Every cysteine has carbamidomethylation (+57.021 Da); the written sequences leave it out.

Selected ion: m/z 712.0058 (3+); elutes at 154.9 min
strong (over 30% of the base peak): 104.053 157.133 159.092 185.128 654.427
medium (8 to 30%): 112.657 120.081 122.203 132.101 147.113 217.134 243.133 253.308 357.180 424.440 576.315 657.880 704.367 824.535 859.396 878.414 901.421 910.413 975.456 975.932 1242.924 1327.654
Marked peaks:
147.11 y(1)
576.32 y(5)
1327.65 y(11)
859.40 y(14)(2+)
975.46 y(16)(2+)
185.13 b(2)
901.42 y(15)-NH3(2+)
157.13 a(2)
104.05 imm(M)
120.08 imm(F)
159.09 imm(W)
Candidates:
  ALMTM[+15.9949]NEFDKDFVGSWVK (85%)
Molecular formula: C96H144N22O29S2 | Calculated monoisotopic mass: 2132.9911 Da | Precursor error: +2.1 ppm | Bonds covered: 5 of 17 | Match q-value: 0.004 | Taxon: Physcomitrium patens | Neutral mass: 2132.996 Da | Stretches of unproven order: A1-L2, M3-T4, M5-E7, F8-V13, G14-V17

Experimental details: The sample comes from Physcomitrium patens. 15N metabolic labelling of protonema, mill homogenisation, SDS extraction, FASP tryptic digestion; nanoLC C18 50 cm gradient on Q Exactive Plus, positive mode, top-12 HCD data-dependent acquisition. Recorded for this sample: material: protonema; treatment: low light; mixed genotypes: wild type background (plastid roGFP2 sensor line) and gr1 knockout. The protein sample was treated with trypsin for digestion. Fragmentation = HCD.